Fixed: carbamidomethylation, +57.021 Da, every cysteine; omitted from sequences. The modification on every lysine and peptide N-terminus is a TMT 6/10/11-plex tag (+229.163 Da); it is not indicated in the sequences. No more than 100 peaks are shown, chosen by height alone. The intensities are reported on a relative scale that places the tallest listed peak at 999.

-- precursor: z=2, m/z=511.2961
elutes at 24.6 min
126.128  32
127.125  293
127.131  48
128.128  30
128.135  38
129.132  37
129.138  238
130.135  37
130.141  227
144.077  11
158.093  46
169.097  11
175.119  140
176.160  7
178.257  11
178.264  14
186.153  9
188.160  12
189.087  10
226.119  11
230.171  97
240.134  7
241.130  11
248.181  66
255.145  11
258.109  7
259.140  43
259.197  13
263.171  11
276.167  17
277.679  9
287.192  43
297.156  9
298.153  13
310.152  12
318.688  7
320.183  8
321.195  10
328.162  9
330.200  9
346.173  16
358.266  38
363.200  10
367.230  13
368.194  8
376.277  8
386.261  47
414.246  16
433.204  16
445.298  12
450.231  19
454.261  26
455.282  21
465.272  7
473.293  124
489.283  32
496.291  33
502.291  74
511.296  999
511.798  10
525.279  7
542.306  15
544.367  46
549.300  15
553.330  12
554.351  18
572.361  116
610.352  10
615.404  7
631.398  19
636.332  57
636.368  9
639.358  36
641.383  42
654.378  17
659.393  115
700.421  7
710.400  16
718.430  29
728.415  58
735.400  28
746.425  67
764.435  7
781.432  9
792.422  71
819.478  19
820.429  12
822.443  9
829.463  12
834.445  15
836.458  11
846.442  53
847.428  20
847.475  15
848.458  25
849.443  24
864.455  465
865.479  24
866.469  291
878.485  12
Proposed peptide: GVSVSSTR
Estimated probability: 99%
PTMs: only the fixed ones; Molecular formula: C39[13C]4H77N12[15N]O15; Mass error: +1.0 ppm; Observed mass: 1020.578 Da; Residues whose order the peaks leave open: none
Fragment ions:
m/z 175.119: y1
m/z 276.167: y2
m/z 363.200: y3
m/z 450.231: y4
m/z 549.300: y5
m/z 636.332: y6
m/z 735.400: y7
m/z 287.192: b1
m/z 386.261: b2
m/z 473.293: b3
m/z 572.361: b4
m/z 659.393: b5
m/z 746.425: b6
m/z 847.475: b7
m/z 158.093: y1-NH3
m/z 259.140: y2-NH3
m/z 346.173: y3-NH3
m/z 433.204: y4-NH3
m/z 455.282: b3-H2O
m/z 554.351: b4-H2O
m/z 641.383: b5-H2O
m/z 728.415: b6-H2O
m/z 829.463: b7-H2O
m/z 259.197: a1
m/z 358.266: a2
m/z 445.298: a3
m/z 544.367: a4
m/z 631.398: a5
m/z 718.430: a6
m/z 819.478: a7
m/z 502.291: parent-H2O^2+
m/z 511.296: parent^2+
m/z 230.171: tag ion
m/z 126.128: reporter
m/z 127.125: reporter
m/z 127.131: reporter
m/z 128.128: reporter
m/z 128.135: reporter
m/z 129.132: reporter
m/z 129.138: reporter
m/z 130.135: reporter
m/z 130.141: reporter
m/z 511.798: parent^2+ isotope

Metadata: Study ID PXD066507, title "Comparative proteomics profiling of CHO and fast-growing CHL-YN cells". Sample origin: Cricetulus griseus. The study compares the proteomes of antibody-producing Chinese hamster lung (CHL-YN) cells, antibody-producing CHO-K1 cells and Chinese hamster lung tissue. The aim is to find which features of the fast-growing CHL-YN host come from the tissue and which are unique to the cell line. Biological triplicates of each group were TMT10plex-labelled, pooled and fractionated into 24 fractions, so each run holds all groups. Conditions of this sample: tmt channels: CHO-K1-IgG cells, CHL-YN-IgG cells, lung tissue (triplicates); fraction: 24. The digestion used trypsin. Acquired on Orbitrap Fusion Lumos with HCD.